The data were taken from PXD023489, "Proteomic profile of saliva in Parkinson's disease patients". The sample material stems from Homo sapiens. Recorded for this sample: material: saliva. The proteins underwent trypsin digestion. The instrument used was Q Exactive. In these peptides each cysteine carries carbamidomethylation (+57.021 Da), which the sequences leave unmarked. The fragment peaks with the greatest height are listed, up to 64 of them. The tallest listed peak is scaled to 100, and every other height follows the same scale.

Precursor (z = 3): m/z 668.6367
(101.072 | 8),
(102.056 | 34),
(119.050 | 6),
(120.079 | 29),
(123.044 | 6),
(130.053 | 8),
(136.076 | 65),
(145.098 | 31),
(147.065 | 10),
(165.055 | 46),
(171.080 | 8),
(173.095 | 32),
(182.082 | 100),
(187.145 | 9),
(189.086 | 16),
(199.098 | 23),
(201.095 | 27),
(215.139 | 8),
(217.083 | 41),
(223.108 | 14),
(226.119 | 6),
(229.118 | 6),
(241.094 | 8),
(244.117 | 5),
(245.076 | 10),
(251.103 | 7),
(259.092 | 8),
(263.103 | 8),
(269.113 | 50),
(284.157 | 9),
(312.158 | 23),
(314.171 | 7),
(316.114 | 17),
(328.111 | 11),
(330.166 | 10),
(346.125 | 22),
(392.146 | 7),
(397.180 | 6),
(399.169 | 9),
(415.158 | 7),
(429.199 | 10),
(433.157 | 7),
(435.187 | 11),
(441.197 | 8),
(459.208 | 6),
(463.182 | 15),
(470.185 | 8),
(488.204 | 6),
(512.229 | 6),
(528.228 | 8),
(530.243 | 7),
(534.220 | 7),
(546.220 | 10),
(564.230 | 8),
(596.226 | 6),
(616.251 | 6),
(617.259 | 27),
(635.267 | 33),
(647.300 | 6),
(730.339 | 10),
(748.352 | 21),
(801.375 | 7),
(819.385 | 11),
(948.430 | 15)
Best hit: TAFDEAIAELDTLSEESY
Conf.: 99%
Calculated monoisotopic mass: 2002.8895 Da
Precursor mass error: -0.6 ppm
Intensity explained: 73%
Backbone bonds with an ion: 9 of 17
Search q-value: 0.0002
Source protein: 14-3-3 protein zeta/delta (YWHAZ, P63104)
Residues: 194-211
Order not fixed by the main ion series: T1-A2, F3-D4, L10-E16
Peak identities:
  182.082 y(1)
  269.113 y(2)
  173.095 b(2)
  435.187 b(4)
  564.230 b(5)
  635.267 b(6)
  748.352 b(7)
  819.385 b(8)
  948.430 b(9)
  251.103 y(2)-H2O
  596.226 y(5)-H2O
  546.220 b(5)-H2O
  617.259 b(6)-H2O
  730.339 b(7)-H2O
  801.375 b(8)-H2O
  145.098 a(2)
  187.145 internal-TL-CO
  189.086 internal-DT-CO
  215.139 internal-TL
  217.083 internal-DT
  229.118 internal-LD
  245.076 internal-DE
  259.092 internal-EE
  263.103 internal-FD
  312.158 internal-LDT-H2O
  314.171 internal-EAI
  316.114 internal-DEA
  330.166 internal-LDT
  346.125 internal-SEE
  392.146 internal-FDE
  429.199 internal-DEAI
  433.157 internal-SEES
  459.208 internal-ELDT
  463.182 internal-AFDE
  102.056 imm E
  120.079 imm F
  136.076 imm Y